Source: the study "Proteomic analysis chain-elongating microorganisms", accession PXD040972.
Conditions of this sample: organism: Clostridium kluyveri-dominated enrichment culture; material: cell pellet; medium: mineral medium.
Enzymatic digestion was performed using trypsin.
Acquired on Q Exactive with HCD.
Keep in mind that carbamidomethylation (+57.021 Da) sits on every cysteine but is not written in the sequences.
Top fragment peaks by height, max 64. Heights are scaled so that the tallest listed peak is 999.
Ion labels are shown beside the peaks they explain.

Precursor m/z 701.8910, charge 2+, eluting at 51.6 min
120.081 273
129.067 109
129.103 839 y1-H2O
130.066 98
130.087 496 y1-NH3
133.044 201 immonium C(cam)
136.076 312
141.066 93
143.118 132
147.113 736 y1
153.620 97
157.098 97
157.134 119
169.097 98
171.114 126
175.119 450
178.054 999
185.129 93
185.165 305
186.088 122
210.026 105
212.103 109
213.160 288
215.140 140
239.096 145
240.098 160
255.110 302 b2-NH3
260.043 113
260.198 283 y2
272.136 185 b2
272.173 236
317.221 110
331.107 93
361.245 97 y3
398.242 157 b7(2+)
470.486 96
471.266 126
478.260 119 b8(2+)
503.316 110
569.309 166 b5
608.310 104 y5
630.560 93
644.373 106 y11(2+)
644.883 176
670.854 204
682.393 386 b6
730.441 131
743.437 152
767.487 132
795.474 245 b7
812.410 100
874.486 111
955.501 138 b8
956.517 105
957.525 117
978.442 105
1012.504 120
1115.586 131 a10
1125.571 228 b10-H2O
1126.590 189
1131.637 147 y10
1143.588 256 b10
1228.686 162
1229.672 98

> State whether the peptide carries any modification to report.
No modifications to list.

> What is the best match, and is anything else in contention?
* DRPTVIICSTIK (prob. 0.99)